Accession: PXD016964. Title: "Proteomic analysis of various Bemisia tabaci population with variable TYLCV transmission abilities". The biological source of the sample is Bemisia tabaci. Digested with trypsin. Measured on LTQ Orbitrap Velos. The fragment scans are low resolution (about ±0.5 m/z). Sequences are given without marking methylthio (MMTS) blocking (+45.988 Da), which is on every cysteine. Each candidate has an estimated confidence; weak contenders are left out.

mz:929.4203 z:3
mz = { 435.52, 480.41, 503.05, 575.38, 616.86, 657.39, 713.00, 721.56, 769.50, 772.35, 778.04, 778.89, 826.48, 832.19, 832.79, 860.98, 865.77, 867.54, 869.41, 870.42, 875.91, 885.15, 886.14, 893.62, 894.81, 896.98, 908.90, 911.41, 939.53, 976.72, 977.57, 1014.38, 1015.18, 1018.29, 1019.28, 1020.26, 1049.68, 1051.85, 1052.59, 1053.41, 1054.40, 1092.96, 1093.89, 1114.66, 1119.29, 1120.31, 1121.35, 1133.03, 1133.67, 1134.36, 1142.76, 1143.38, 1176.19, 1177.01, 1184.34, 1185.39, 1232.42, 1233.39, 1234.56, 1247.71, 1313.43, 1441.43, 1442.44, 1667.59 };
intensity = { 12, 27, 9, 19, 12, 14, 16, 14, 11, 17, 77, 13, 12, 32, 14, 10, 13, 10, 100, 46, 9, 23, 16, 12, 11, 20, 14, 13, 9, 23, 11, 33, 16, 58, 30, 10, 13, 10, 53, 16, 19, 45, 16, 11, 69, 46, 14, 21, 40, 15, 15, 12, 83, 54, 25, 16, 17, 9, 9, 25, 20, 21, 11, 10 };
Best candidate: [Acetyl]-CTPIVSHLNMEQLLTCPYEPAHR
Reliability: 99%
Mass error: -4.6 ppm
Share of listed intensity explained: 53%
Cleavages seen: 13 of 22
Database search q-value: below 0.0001
From protein: CHHC U11-48K-type domain-containing protein (BEMITA_LOCUS1242, A0A9P0A1N0)
Position in protein: 2-24
Measured neutral mass: 2785.239 Da
Assigned peaks: 503.05 b4; 616.86 y10(2+) or y15(3+); 657.39 b11(2+); 721.56 b12(2+); 772.35 y6; 778.04 b13(2+); 832.19 y21(3+); 867.54 y14(2+); 869.41 y7; 870.42 y7+i; 875.91 b15-H2O(2+); 885.15 b15(2+); 1018.29 y8; 1019.28 y8+i; 1049.68 y17(2+); 1092.96 y18(2+); 1119.29 y9; 1120.31 y9+i; 1142.76 y19(2+); 1184.34 b10; 1185.39 b10+i; 1232.42 y10; 1233.39 y10+i; 1247.71 y21(2+); 1313.43 b11; 1441.43 b12; 1442.44 b12+i; 1667.59 b14